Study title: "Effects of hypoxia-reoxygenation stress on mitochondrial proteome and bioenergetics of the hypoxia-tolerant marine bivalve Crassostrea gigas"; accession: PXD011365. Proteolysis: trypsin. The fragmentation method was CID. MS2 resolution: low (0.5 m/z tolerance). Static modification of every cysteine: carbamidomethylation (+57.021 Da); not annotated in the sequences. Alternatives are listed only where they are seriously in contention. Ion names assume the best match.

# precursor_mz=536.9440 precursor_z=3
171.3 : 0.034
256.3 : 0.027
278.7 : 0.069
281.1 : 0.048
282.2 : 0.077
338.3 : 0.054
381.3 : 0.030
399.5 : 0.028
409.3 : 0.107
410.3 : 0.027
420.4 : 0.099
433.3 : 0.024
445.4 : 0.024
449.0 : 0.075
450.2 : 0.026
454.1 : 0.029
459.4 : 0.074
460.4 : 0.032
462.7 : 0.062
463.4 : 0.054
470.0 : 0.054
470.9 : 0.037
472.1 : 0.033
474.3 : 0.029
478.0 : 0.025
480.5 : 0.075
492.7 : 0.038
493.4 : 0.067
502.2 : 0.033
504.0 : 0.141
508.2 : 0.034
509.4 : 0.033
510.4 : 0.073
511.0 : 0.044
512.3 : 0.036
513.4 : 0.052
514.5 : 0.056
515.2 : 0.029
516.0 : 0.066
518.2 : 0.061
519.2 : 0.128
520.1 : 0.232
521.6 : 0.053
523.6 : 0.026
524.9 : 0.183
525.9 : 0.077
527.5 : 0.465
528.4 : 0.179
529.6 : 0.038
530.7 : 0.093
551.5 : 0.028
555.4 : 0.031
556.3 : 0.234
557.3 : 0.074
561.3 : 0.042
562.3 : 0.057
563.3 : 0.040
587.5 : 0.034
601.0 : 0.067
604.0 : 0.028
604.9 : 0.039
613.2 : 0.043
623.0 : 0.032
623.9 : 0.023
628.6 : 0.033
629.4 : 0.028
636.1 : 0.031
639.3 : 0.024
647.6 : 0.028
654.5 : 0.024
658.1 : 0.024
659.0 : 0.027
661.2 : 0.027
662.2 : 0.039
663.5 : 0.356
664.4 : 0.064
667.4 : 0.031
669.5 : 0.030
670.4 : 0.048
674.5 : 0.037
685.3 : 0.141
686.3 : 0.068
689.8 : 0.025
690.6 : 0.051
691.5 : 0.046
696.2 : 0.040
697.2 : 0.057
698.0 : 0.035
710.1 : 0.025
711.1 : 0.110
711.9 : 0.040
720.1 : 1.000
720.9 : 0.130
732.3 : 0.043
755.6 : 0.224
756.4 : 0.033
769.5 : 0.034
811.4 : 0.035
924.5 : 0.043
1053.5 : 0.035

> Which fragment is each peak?
171.3 b2 | 338.3 y2 | 409.3 y3 | 410.3 y3 13C | 504.0 y12 3+ | 527.5 b9 2+ | 556.3 y4 | 557.3 y4 13C | 663.5 y10 2+ | 685.3 y5 | 686.3 y5 13C | 711.1 y11-H2O 2+ | 720.1 y11 2+ | 755.6 y12 2+ | 811.4 b7 | 924.5 b8 | 1053.5 b9

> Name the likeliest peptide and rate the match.
  VALFHQDLEFAYR - 99%

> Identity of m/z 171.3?
m/z 171.3 represents b2, namely the first 2 residues (VA), charge 1+.